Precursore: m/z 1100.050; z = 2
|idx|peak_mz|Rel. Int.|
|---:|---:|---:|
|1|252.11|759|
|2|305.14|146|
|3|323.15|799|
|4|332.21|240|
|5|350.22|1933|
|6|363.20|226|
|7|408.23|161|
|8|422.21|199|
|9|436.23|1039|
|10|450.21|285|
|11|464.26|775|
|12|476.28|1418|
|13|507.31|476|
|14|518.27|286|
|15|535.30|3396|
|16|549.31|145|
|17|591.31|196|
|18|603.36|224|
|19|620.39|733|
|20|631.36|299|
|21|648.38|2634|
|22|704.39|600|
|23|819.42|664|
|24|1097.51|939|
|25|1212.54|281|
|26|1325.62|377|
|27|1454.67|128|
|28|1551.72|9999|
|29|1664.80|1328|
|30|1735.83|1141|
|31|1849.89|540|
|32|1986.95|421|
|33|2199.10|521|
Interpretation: LVHNALPELDYDDIDLSTR
Reliability: very high
Could also be: -
Modified residues: none
Molecular formula: C96H151N25O34
Calculated monoisotopic mass: 2198.0855 Da
Share of listed intensity explained: 97%
Backbone bonds with an ion: 14 of 18
Precursor neutral mass: 2198.085 Da
Fragment ions: [(252.11, "int HN"), (323.15, "int HNA"), (332.21, "b3-H2O"), (350.22, "b3"), (363.20, "y3"), (422.21, "int VHNA"), (436.23, "int HNAL"), (464.26, "b4"), (476.28, "y4"), (507.31, "a5"), (518.27, "b5-NH3"), (535.30, "b5"), (591.31, "y5"), (620.39, "a6"), (631.36, "b6-NH3"), (648.38, "b6"), (704.39, "y6"), (819.42, "y7"), (1097.51, "y9"), (1212.54, "y10"), (1325.62, "y11"), (1454.67, "y12"), (1551.72, "y13"), (1664.80, "y14"), (1735.83, "y15"), (1849.89, "y16"), (1986.95, "y17"), (2199.10, "precursor")]

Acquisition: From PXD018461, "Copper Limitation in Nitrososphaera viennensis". Organism of origin: Nitrososphaera viennensis EN76. Biomass filtered, bead-beating lysis, TRIzol protein extraction, methanol/acetone wash, in-solution Lys-C/trypsin digestion, desalting; 0.5 µg peptides on EASY-Spray C18, label-free DDA HCD on Q Exactive Plus. Recorded for this sample: strain: EN76; material: cells; treatment: copper limitation (TETA chelator); time: 13 days; extract: TRIzol protein extract. Cleaved with trypsin. Measured on Q Exactive Plus. Charge deconvolution was applied to those fragments whose charge was readable.